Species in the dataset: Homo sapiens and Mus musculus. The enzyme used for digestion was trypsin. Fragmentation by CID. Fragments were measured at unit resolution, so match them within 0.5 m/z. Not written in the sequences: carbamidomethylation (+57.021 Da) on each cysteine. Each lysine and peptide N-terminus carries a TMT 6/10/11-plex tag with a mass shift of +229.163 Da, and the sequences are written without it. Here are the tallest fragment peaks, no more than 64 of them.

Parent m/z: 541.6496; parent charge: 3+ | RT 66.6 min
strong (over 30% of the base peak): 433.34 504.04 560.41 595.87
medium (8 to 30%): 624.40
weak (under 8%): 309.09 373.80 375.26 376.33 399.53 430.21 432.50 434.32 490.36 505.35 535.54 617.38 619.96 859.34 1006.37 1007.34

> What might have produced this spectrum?
ECQVLFLAGK, probability 0.99

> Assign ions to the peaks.
309.09 is y4 2+, 376.33 is y1, 433.34 is y2, 434.32 is y2 13C, 504.04 is b6 2+ or y3, 535.54 is precursor-H2O 3+, 560.41 is b7 2+, 595.87 is b8 2+, 617.38 is y4, 624.40 is b9 2+, 859.34 is b5, 1006.37 is b6, 1007.34 is b6 13C